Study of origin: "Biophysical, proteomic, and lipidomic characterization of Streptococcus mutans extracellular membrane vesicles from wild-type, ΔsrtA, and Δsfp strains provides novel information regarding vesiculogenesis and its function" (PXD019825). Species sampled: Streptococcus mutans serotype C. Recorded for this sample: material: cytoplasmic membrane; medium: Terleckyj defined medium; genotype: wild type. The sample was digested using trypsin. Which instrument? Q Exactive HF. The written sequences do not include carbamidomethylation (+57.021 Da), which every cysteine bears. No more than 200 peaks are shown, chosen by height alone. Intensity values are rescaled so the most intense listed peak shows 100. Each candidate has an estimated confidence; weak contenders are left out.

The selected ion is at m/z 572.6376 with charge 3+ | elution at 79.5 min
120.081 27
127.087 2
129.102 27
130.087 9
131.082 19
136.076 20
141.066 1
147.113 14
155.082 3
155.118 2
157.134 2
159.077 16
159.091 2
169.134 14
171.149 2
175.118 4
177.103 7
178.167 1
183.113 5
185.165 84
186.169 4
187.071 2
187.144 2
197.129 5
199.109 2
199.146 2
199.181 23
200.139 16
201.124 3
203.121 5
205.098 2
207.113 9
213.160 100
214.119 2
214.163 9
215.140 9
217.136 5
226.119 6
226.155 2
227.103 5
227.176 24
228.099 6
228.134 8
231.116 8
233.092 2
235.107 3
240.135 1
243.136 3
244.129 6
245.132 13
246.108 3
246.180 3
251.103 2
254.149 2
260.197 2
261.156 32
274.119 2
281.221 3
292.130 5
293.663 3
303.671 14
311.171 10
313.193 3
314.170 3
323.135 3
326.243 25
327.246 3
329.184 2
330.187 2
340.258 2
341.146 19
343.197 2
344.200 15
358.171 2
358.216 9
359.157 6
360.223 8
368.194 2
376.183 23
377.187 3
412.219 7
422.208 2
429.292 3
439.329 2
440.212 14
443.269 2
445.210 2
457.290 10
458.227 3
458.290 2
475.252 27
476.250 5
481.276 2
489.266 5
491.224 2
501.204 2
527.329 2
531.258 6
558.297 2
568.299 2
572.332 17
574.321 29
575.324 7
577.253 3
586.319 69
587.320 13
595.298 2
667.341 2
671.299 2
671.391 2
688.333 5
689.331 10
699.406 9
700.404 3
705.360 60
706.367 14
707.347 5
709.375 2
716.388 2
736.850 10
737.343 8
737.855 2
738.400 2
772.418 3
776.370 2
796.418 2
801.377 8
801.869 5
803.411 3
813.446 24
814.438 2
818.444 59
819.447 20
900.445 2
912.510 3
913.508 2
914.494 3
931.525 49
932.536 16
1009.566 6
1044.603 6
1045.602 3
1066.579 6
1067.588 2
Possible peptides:
- SASFGSLGPVNLPENVK 99%
Modifications: none; Calculated mass: 1714.8890 Da; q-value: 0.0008; Protein: Proline--tRNA ligase (proS, Q8DSJ9); Location: 365-381; Residues the ladder does not order: S1-A2, F4-L7
Identified fragments:
* 586.319 = y5
* 129.102 = y1-H2O
* 120.081 = imm F
* 813.446 = y7
* 131.082 = a2
* 341.146 = PEN internal
* 159.077 = b2
* 440.212 = PENV internal
* 147.113 = y1
* 587.320 = y5 isotope
* 311.171 = PVN internal
* 689.331 = b8-H2O
* 699.406 = y6
* 130.087 = y1-NH3
* 360.223 = y3
* 1066.579 = y10
* 1009.566 = y9
* 228.099 = b3-H2O
* 489.266 = y4
* 292.130 = SFG internal
* 246.108 = b3
* 912.510 = y8
* 700.404 = y6 isotope
* 293.663 = y5²⁺
* 323.135 = PEN-H2O internal
* 246.180 = y2
* 796.418 = y7-NH3
* 274.119 = SFG-H2O internal
* 368.194 = GPVN internal
* 254.149 = GPV internal
* 1067.588 = y10 isotope
* 343.197 = y3-NH3
* 913.508 = y8 isotope
* 141.066 = b2-H2O